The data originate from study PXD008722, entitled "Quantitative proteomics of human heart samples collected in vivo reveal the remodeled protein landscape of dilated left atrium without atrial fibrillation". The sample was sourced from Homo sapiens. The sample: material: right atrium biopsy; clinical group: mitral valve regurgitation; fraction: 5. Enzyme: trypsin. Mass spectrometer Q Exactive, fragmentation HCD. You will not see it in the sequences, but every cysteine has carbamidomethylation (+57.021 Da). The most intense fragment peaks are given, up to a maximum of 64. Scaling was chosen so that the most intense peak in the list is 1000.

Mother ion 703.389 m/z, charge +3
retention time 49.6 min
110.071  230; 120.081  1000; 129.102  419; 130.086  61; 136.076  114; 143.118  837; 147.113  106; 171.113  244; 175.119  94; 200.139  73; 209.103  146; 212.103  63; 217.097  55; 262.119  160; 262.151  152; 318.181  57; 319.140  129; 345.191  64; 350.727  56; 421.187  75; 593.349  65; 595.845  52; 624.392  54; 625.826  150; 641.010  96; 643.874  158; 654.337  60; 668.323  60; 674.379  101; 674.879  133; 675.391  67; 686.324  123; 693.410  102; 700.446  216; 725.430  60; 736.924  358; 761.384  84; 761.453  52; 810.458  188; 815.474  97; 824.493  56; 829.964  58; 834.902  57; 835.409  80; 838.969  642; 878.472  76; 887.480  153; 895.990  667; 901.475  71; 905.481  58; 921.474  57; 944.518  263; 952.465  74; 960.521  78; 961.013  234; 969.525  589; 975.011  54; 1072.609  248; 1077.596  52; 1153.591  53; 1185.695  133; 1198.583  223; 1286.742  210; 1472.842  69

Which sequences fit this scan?
GIFNGFSVTLKEDGVRGLAK (prob. 99%)

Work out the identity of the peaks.
immonium F 120.081 | y1-18 129.102 | y1-17 130.086 | a2 143.118 | y1 147.113 | b2 171.113 | y2-18 200.139 | FN internal 262.119 | b3 318.181 | FNG internal 319.140 | y7(2+) 350.727 | y11(2+) 593.349 | y12(2+) 643.874 | y13(2+) 693.410 | y7 700.446 | y14(2+) 736.924 | y15(2+) 810.458 | y8 815.474 | y16-18(2+) 829.964 | y16(2+) 838.969 | y17-17(2+) 887.480 | y17(2+) 895.990 | y9 944.518 | y18-18(2+) 960.521 | y18-17(2+) 961.013 | y18(2+) 969.525 | y10 1072.609 | y11 1185.695 | y12 1286.742 | y14 1472.842

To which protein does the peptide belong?
Solute carrier family 25 member 3 (SLC25A3, Q00325), residues 102 to 121.

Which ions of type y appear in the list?
y1, y7, y8, y9, y10, y11, y12, y13, y14, y15, y16, y17 and y18.

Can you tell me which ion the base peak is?
m/z 120.081 represents immonium F, namely the immonium ion of phenylalanine.